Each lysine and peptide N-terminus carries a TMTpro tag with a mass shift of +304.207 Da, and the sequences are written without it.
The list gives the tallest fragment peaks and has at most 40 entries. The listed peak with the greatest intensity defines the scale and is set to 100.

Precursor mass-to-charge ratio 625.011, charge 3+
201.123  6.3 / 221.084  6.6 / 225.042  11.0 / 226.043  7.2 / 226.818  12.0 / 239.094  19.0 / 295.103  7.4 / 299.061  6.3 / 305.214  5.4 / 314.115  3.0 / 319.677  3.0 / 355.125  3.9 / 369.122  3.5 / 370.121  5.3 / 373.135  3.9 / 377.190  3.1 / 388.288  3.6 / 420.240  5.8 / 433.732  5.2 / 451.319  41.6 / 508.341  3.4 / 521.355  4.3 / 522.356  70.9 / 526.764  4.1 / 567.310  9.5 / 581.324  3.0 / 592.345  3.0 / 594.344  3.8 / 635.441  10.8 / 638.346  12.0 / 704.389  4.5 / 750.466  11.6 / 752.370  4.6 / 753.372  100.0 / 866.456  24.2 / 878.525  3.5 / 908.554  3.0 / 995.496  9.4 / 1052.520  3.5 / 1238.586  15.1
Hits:
- DFADIEGADIAK	99%
PTMs: only the fixed ones; Elemental formula: C71[13C]14H135N15[15N]4O27; Calculated mass: 1872.0126 Da; Matched intensity: 70%; Residues whose order the peaks leave open: none
Identified fragments: y1 451.319, y2 522.356, y3 635.441, y4 750.466, y6 878.525, b1 420.240, b2 567.310, b3 638.346, b4 753.372, b5 866.456, b6 995.496, b7 1052.520, b9 1238.586, EGAD internal 373.135, tag ion 305.214

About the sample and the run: Proteins were digested with trypsin. The experiment used Orbitrap Fusion Lumos as its mass spectrometer.